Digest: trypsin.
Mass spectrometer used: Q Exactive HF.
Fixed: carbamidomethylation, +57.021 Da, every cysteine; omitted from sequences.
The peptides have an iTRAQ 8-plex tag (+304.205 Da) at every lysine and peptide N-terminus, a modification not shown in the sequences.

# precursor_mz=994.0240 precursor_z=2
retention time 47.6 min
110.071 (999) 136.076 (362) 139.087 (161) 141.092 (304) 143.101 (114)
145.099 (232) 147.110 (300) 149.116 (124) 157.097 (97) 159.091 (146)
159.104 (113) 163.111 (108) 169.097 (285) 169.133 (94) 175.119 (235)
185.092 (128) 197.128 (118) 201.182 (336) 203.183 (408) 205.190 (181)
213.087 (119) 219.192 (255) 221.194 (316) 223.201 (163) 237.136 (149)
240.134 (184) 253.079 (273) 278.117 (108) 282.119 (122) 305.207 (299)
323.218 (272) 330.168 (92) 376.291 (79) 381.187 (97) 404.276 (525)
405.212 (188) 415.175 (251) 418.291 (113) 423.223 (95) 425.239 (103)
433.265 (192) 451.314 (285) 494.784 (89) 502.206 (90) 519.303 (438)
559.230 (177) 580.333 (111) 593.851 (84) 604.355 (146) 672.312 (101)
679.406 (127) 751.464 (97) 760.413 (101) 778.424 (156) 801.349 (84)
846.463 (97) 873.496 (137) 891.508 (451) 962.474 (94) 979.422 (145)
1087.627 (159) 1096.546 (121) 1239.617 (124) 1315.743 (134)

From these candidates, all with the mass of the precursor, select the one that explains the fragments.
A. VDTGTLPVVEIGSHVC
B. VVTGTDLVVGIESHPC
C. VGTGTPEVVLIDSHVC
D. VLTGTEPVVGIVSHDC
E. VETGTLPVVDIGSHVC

VDTGTLPVVEIGSHVC (A). Matches (b and y ions) = 13 for A, 1 for B, 4 for C, 1 for D and 7 for E.

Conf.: 99%
Explained peaks: 110.07 H immonium | 278.12 y2 | 282.12 int. GSH | 376.29 a1 | 381.19 int. GSHV | 404.28 b1 | 415.18 y3 | 425.24 int. PVVE | 502.21 y4 | 519.30 b2 | 559.23 y5 | 672.31 y6 | 760.41 b5-H2O | 778.42 b5 | 801.35 y7 | 846.46 b14-H2O^2+ | 873.50 b6-H2O | 891.51 b6 | 1087.63 b8 | 1096.55 y10 | 1315.74 b10